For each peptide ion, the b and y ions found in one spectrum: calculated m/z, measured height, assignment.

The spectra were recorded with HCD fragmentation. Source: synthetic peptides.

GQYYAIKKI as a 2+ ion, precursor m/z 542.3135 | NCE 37
132.102	6	y1
186.087	100	b2
260.197	37	y2
349.151	15	b3
368.242	4	y6^2
388.292	37	y3
449.773	2	y7^2
501.376	8	y4
572.413	21	y5
735.476	15	y6
898.540	13	y7

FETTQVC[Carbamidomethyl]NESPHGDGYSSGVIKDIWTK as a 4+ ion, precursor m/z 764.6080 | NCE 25
147.113	14	y1
248.160	4	y2
277.118	100	b2
378.166	28	b3
479.214	7	b4
547.324	9	y4
588.297	13	y16^3
607.272	18	b5
620.648	11	y17^3
649.658	16	y18^3
692.673	12	y19^3
706.341	12	b6
727.388	12	y13^2
730.687	9	y20^3
784.030	99	y21^3
790.446	9	y6
813.412	11	y15^2
817.053	95	y22^3
859.739	41	y23^3
881.942	9	y16^2
893.422	63	y24^3
927.105	76	y25^3
930.468	21	y17^2
970.440	17	b26^3
973.984	16	y18^2
1175.542	21	y21^2

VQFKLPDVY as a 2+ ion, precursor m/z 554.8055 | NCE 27
182.081	60	y1
228.134	61	b2
281.150	16	y2
375.203	6	b3
396.177	1	y3
414.734	15	b7^2
464.269	9	b8^2
493.229	36	y4
503.298	4	b4
505.271	8	y8^2
606.313	10	y5
616.382	19	b5
713.434	1	b6
734.408	13	y6
828.461	39	b7
881.477	100	y7
927.530	35	b8
1009.535	6	y8

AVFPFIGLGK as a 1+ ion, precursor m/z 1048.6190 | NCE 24
374.240	35	y4
487.324	18	y5
562.302	11	b5
675.386	34	b6
731.445	100	y7
732.408	17	b7
845.492	41	b8
878.513	40	y8
902.513	23	b9

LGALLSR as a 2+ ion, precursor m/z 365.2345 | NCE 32
171.113	32	b2
175.119	17	y1
242.150	22	b3
244.663	1	y4^2
262.151	11	y2
355.234	3	b4
375.235	29	y3
488.319	21	y4
559.356	28	y5
616.378	100	y6

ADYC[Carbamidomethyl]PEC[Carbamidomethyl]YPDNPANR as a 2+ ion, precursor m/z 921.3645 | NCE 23
175.119	3	y1
289.162	2	y2
350.135	17	b3
360.199	3	y3
457.252	30	y4
510.165	48	b4
571.295	12	y5
666.786	58	y11^2
686.322	2	y6
736.261	8	b6
746.801	48	y12^2
783.374	85	y7
828.333	21	y13^2
896.291	14	b7
946.438	27	y8
1059.355	35	b8
1106.468	14	y9
1235.511	2	y10
1332.564	100	y11
1385.477	11	b11

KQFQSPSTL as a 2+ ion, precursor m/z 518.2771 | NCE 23
132.102	52	y1
233.150	71	y2
257.161	8	b2
310.164	2	b5^2
320.182	7	y3
358.690	5	b6^2
402.206	7	b7^2
404.229	15	b3
417.234	64	y4
452.730	8	b8^2
504.266	57	y5
532.288	38	b4
619.320	78	b5
632.325	8	y6
716.373	9	b6
779.393	14	y7
803.405	85	b7
904.452	100	b8